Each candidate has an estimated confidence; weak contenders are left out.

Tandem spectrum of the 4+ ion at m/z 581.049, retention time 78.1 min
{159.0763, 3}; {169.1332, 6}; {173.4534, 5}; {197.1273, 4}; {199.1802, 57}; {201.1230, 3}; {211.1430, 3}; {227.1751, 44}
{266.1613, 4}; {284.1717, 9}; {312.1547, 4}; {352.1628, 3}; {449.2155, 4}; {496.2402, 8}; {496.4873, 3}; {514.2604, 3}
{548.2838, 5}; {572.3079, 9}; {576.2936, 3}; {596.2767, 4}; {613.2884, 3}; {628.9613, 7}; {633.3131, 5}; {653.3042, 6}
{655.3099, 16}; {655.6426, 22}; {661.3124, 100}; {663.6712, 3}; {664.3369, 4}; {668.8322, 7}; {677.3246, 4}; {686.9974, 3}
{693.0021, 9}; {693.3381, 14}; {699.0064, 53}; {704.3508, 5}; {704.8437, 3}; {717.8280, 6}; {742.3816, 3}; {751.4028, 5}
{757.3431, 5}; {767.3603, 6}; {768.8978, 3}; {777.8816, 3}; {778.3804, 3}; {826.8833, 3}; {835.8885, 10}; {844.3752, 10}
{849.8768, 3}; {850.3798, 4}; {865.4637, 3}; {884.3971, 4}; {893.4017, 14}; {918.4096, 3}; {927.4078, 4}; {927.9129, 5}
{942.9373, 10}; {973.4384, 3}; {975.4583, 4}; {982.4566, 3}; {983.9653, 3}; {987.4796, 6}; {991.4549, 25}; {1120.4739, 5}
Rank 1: LLLPVDHVEGKEFSNETEHK
Est. probability: 0.99
PTMs: none | Molecular formula: C103H161N27O34 | Calculated mass: 2320.1699 Da | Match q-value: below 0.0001 | Protein: Phosphoglycerate kinase (pgk, A0AA41K8E6) | Species: Enterocloster citroniae | Measured neutral mass: 2320.167 Da | Stretches of unproven order: G10-E12, N15-E16, T17-E18, H19-K20
Fragment assignments: 169.1332 -> internal PV-CO; 197.1273 -> internal PV; 199.1802 -> a2; 211.1430 -> internal LP; 227.1751 -> b2; 266.1613 -> y2-H2O; 284.1717 -> y2; 312.1547 -> internal PVD; 352.1628 -> internal VDH; 449.2155 -> internal PVDH; 514.2604 -> y4; 548.2838 -> internal PVDHV; 628.9613 -> y16 3+; 653.3042 -> y11 2+; 661.3124 -> y17 3+; 677.3246 -> internal PVDHVE; 699.0064 -> y18 3+; 717.8280 -> y12 2+; 757.3431 -> y6; 767.3603 -> y13 2+; 826.8833 -> y14-H2O 2+; 835.8885 -> y14 2+; 844.3752 -> y7; 884.3971 -> y15-H2O 2+; 893.4017 -> y15 2+; 942.9373 -> y16 2+; 973.4384 -> y8-H2O; 982.4566 -> y17-H2O 2+; 991.4549 -> y8

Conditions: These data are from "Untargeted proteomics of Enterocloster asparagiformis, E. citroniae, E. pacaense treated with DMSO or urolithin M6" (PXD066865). Recorded for this sample: material: cell lysate; treatment: vehicle (DMSO); time: 4 h. Digestion enzyme: trypsin. Tandem mass spectra were obtained on Orbitrap Fusion.